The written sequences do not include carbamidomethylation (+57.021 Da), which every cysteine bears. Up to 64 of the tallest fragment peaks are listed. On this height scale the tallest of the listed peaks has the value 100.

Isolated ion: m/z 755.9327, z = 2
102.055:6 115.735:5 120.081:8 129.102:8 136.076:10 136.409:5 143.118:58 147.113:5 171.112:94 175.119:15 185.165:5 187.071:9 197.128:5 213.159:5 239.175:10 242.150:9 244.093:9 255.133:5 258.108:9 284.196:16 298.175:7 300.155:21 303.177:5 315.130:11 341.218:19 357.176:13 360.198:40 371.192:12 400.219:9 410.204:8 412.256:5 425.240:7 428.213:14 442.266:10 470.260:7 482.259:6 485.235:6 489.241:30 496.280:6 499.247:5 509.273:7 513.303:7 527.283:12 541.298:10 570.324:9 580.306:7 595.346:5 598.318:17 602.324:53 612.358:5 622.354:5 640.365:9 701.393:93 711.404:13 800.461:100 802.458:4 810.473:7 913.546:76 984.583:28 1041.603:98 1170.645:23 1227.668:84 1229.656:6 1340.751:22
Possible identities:
1) AVLGEGALVVLEGQR	99%
Modified residues: none | Chemical formula: C66H115N19O21 | Calculated monoisotopic mass: 1509.8515 Da | Precursor mass error: -0.4 ppm | Intensity explained: 86% | Cleavages seen: 13 of 14 | Source protein: DUF1731 domain-containing protein (AXG93_786s1230, A0A176WIY7) | Protein's organism: Marchantia polymorpha | Measured neutral mass: 1509.851 Da
Fragment matches:
102.055 6 imm(E)
115.735 5 ?
120.081 8 ?
129.102 8 ?
136.076 10 ?
136.409 5 ?
143.118 58 a2
147.113 5 ?
171.112 94 b2
175.119 15 y1
185.165 5 int VL-28
187.071 9 int GE
197.128 5 ?
213.159 5 int VL
239.175 10 ?
242.150 9 int GAL
244.093 9 int GEG
255.133 5 ?
258.108 9 int EGA
284.196 16 b3
298.175 7 ?
300.155 21 int LGE
303.177 5 y2
315.130 11 int EGQ
341.218 19 b4
357.176 13 int LGEG
360.198 40 y3
371.192 12 int EGAL
400.219 9 ?
410.204 8 ?
412.256 5 ?
425.240 7 ?
428.213 14 int LEGQ
442.266 10 a5
470.260 7 b5
482.259 6 ?
485.235 6 ?
489.241 30 y4
496.280 6 ?
499.247 5 ?
509.273 7 b6-18
513.303 7 ?
527.283 12 b6
541.298 10 ?
570.324 9 a7
580.306 7 b7-18
595.346 5 ?
598.318 17 b7
602.324 53 y5
612.358 5 ?
622.354 5 ?
640.365 9 ?
701.393 93 y6
711.404 13 b8
800.461 100 y7
802.458 4 ?
810.473 7 b9
913.546 76 y8
984.583 28 y9
1041.603 98 y10
1170.645 23 y11
1227.668 84 y12
1229.656 6 ?
1340.751 22 y13

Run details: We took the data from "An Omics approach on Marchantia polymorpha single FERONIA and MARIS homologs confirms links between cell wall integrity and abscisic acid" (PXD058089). Derived from Marchantia polymorpha. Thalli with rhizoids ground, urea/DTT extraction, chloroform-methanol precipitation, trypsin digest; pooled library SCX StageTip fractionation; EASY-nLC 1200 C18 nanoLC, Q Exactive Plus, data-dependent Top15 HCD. The sample: run type: fraction series; material: thallus with rhizoids; pooled conditions: Tak-1, Tak-2, Mpfer-1, Mpmri-1; extract: strong cation exchange fractionation; fraction: SCX fraction 8. Proteolysis: trypsin. The spectra come from Q Exactive Plus, and fragmentation was by HCD.